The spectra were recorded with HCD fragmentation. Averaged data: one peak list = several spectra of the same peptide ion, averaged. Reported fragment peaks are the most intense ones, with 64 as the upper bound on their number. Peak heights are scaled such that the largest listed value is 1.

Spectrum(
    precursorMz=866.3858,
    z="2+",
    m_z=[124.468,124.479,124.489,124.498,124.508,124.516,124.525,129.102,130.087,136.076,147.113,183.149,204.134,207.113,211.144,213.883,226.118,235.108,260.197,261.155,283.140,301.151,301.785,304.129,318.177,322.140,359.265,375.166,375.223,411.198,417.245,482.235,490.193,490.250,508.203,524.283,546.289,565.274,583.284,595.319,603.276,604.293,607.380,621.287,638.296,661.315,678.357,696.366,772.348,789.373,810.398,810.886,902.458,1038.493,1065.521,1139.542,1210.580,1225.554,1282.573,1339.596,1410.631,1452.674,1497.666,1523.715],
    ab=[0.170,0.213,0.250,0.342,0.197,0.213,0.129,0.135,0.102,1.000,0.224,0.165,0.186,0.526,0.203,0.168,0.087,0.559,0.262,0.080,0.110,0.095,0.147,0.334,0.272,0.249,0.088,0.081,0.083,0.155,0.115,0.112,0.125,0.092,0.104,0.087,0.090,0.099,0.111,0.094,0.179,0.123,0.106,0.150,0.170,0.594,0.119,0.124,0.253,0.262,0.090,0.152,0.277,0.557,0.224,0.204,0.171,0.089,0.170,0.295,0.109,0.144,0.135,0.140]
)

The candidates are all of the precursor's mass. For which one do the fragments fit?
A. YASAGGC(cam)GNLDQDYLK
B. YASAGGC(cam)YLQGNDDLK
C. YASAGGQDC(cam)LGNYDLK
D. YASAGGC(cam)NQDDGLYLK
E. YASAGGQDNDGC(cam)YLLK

Candidate B.

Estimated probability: 99%
Fragment matches:
ion	m/z
y(1)	147.113
y(2)	260.197
y(3)	375.223
y(4)	490.250
y(5)	604.293
y(6)	661.315
y(7)	789.373
y(8)	902.458
y(9)	1065.521
y(10)	1225.554
y(11)	1282.573
y(12)	1339.596
y(13)	1410.631
y(14)	1497.666
b(2)	235.108
b(3)	322.140
y(1)-H2O	129.102
y(1)-NH3	130.087
y(7)-NH3	772.348
b(3)-H2O	304.129
b(4)-H2O	375.166
a(2)	207.113
Imm-Y	136.076